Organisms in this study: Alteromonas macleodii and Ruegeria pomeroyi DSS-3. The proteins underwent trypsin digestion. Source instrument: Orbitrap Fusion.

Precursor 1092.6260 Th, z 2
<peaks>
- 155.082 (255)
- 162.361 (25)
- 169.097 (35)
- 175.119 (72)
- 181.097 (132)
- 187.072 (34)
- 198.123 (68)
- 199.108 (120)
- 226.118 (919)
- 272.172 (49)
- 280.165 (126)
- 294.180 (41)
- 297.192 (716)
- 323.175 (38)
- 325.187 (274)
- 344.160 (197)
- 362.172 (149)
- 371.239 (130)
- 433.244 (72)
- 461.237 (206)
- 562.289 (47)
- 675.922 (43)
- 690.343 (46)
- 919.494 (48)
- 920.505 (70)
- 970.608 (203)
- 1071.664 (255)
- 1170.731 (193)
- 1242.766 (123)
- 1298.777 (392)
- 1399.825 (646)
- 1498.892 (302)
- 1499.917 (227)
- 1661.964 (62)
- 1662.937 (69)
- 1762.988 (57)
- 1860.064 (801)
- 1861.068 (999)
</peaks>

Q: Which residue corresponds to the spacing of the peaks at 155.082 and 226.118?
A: For a gap of 71.036, the match is alanine (A), with residue mass 71.037.

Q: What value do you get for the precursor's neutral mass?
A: Neutral mass: 2183.237 Da; formula: (m/z − 1.00728) × 2.

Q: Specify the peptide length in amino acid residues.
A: The peptide is 21 residues long.

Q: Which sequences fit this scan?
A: GPAVPTYVTGAVTPLIYLPVR 0.99

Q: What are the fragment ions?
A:
1861.068  y17 13C
226.118  b3
1860.064  y17
297.192  a4
1399.825  y13
1298.777  y12
1498.892  y14
325.187  b4
1071.664  y9
155.082  b2
461.237  VPTY internal
970.608  y8
344.160  PTY-H2O internal
1170.731  y10
362.172  PTY internal
181.097  PT-H2O internal
371.239  y3
199.108  PT internal
175.119  y1
198.123  a3
1661.964  y15
1762.988  y16
562.289  PTYVT internal
169.097  PA internal